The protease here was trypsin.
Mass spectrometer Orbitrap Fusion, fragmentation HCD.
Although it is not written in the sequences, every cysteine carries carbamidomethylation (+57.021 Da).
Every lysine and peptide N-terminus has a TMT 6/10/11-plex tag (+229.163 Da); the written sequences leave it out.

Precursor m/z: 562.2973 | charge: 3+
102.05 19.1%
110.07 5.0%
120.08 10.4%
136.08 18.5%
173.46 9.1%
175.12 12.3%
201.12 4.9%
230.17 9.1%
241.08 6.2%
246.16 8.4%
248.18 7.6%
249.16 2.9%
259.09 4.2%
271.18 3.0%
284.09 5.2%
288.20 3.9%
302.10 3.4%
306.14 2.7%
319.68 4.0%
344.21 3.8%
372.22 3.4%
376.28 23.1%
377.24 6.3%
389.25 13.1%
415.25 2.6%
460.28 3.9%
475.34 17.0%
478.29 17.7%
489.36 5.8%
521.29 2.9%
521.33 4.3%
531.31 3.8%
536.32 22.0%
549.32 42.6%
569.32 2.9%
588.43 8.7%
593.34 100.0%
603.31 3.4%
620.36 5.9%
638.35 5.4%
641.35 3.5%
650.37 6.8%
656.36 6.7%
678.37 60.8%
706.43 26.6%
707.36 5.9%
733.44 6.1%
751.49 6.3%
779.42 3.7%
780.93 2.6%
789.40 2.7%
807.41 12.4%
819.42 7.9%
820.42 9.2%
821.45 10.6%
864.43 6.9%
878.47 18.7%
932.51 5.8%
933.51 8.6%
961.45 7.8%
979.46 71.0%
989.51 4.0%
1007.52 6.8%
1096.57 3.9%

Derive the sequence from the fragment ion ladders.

Converting the precursor at m/z 562.2973 (3+) to neutral mass gives 1683.870 Da.

The y series goes from the C-terminus, and its starting value is water plus a proton (19.018):
y1 175.12: +156.10 = R
y2 288.20: +113.08 = L/I
y3 389.25: +101.05 = T
y4 536.32: +147.07 = F
y5 593.34: +57.02 = G
y6 706.43: +113.09 = L/I
y7 821.45: +115.02 = D
y8 878.47: +57.02 = G
y9 1007.52: +129.05 = E
Beyond the last y ion, up to the whole peptide (MH+): 677.36 = a gap (residues unknown)

The b series is read from the N-terminus and starts from a proton (1.007):
b1 377.24: +376.23 = F with the terminal +229.16
b2 478.29: +101.05 = T
b3 549.32: +71.03 = A
b4 678.37: +129.05 = E
b5 807.41: +129.04 = E
b6 864.43: +57.02 = G
b7 979.46: +115.03 = D

With a calculated mass of 1683.867 Da, FTAEEGDLGFTLR is the matched peptide. The masses do not tell L from I, so that choice is not read from the ladders.

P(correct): 99%
Fragment matches: 102.05: immonium E, 120.08: immonium F, 175.12: y1, 230.17: intact tag, 241.08: int(EE-18), 259.09: int(EE), 271.18: y2-17, 284.09: int(EGD-18), 288.20: y2, 302.10: int(EGD), 306.14: int(GFT), 372.22: y3-17, 377.24: b1, 389.25: y3, 460.28: b2-18, 478.29: b2, 521.33: a3, 531.31: b3-18, 536.32: y4, 549.32: b3, 593.34: y5, 650.37: a4, 678.37: b4, 706.43: y6, 779.42: a5, 789.40: b5-18, 807.41: b5, 821.45: y7, 864.43: b6, 878.47: y8, 961.45: b7-18, 979.46: b7, 989.51: y9-18, 1007.52: y9
Likely interfering peptide: NPQSYLYLVK [z=3] - 376.28: y1, 475.34: y2, 569.32: b3, 588.43: y3, 656.36: b4, 751.49: y4, 819.42: b5, 932.51: b6